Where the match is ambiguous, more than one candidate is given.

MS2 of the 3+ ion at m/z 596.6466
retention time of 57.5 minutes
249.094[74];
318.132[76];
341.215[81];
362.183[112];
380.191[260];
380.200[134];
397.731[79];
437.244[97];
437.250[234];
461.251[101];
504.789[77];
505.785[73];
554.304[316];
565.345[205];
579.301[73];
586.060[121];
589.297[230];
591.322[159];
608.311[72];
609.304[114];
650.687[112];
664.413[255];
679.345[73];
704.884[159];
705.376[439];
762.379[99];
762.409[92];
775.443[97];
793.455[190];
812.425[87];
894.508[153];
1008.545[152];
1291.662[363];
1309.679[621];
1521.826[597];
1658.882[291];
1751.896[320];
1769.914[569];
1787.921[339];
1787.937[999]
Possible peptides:
1. EHLVEATNTEVKVYR, 99%
Modifications: none | Elemental formula: C78H126N22O26 | Calculated monoisotopic mass: 1786.9214 Da | Bond coverage: 11 of 14 | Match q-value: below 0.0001 | Order taken from the database: E5-A6, V13-R15
Ion assignments:
y(11): 1309.679
y(13): 1521.826
y(11)-H2O: 1291.662
prec: 1787.921
y(14): 1658.882
b(3): 380.191
y(5): 664.413
y(3): 437.250
y(4): 565.345
y(6): 793.455
y(7): 894.508
y(8): 1008.545
b(3)-H2O: 362.183
b(4)-H2O: 461.251
b(7)-H2O: 762.379
y(6)-H2O: 775.443
b(6): 679.345

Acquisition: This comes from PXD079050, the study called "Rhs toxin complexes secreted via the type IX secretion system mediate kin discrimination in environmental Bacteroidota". Species of origin: Chryseobacterium nematophagum. The sample: material: culture supernatant (secreted proteins); genotype: wild type; time: overnight culture; extract: TCA precipitation. For digestion, trypsin was used. Instrument = timsTOF HT.